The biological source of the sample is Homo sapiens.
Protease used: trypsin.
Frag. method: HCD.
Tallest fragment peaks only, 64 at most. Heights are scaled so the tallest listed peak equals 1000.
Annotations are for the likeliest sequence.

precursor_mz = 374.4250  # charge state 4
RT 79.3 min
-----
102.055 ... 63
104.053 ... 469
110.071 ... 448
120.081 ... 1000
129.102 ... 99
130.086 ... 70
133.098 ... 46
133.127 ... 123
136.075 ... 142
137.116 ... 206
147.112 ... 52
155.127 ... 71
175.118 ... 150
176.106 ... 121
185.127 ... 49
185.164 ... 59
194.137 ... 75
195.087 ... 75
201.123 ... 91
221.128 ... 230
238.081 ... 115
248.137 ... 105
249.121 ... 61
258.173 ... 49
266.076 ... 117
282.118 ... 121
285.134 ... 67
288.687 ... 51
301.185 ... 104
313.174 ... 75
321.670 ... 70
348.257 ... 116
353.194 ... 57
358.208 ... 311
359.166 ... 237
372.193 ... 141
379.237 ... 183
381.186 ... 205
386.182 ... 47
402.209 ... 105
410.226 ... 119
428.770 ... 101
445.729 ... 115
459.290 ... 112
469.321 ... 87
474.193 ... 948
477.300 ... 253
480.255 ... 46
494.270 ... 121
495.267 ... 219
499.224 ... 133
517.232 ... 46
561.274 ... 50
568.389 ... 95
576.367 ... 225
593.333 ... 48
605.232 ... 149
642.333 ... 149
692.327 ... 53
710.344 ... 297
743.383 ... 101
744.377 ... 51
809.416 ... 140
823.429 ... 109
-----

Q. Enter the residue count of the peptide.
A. 13 residues.

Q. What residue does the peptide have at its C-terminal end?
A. Lysine, written K.

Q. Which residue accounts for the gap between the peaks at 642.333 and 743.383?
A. The distance between the peaks is 101.050, which fits the residue mass of threonine (T), 101.048.

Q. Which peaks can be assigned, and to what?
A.
m/z 120.081: immonium F
m/z 474.193: b4
m/z 104.053: immonium M
m/z 110.071: immonium H
m/z 358.208: y4
m/z 359.166: b3
m/z 221.128: int(FT-CO)
m/z 495.267: y5
m/z 605.232: b5
m/z 642.333: y6
m/z 372.193: y7(2+)
m/z 445.729: y8(2+)
m/z 248.137: y5(2+)
m/z 301.185: y3
m/z 743.383: y7
m/z 129.102: y1-H2O
m/z 195.087: int(HG)
m/z 130.086: y1-NH3
m/z 321.670: y6(2+)
m/z 285.134: int(FH)
m/z 249.121: int(FT)
m/z 147.112: y1
m/z 386.182: int(TFH)

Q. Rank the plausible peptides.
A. RSDDMFTFHGPGK - near certain

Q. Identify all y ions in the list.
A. y1, y3, y4, y5, y6, y7 and y8.

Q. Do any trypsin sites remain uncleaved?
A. 1 in total, after R1.

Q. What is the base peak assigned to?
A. Peak at m/z 120.081, assigned immonium F: the immonium ion of phenylalanine.